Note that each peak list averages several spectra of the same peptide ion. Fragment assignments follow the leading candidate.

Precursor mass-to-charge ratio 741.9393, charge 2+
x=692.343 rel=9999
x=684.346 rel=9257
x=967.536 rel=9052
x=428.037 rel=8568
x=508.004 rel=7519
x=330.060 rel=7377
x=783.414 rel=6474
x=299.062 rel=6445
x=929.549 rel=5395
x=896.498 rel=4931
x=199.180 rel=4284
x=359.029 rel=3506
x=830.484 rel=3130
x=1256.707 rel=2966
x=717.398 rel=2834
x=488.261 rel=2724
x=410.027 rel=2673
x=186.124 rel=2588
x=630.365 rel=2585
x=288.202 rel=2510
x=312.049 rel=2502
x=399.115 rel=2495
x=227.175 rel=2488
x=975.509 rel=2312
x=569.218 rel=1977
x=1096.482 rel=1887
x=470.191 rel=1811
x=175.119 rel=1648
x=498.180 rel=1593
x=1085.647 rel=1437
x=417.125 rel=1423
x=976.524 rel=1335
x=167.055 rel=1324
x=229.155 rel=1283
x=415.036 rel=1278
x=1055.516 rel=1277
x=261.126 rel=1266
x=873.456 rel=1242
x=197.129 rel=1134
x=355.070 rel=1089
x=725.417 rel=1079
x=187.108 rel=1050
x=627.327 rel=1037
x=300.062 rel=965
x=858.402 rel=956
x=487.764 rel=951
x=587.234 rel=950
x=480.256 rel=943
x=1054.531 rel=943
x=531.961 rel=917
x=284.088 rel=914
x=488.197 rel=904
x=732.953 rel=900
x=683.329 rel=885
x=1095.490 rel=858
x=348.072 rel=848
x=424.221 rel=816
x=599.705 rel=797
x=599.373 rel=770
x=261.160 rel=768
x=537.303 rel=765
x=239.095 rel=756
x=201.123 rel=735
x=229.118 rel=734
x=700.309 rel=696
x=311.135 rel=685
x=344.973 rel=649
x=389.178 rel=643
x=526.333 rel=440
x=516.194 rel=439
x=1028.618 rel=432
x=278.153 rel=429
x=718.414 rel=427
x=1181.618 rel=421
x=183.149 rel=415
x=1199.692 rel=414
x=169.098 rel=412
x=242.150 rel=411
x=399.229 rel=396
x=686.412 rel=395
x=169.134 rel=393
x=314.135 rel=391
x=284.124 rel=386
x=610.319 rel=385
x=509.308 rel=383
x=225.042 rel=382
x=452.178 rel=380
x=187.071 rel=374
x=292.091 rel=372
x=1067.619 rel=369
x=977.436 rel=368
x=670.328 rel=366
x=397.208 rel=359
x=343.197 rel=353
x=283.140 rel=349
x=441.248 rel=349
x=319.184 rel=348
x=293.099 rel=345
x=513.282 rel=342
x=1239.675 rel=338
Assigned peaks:
278.153: y2 +MK
630.365: y6
717.398: y7 +S
830.484: y8 +L
929.549: y9 +V
1028.618: y10 +V
1085.647: y11 +G
1199.692: y12 +N
1256.707: y13 +G
227.175: b2 +II
261.126: y2-NH3
1067.619: y11-H2O
1239.675: y13-NH3
537.303: b6-NH3
199.180: a2
Proposed sequence: IIGNGVVLSPAALMK (prob. 99%)
Modifications: none
Chemical formula: C67H119N17O18S
Theoretical neutral mass: 1481.8640 Da
Explained intensity: 17%
Bond coverage: 9 of 14
From protein: Adenylosuccinate synthetase (purA, P0A7D4)
Position in protein: 68-82
Taxon: Escherichia coli

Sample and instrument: The sample was obtained from Escherichia coli. Fragmentation was carried out by HCD.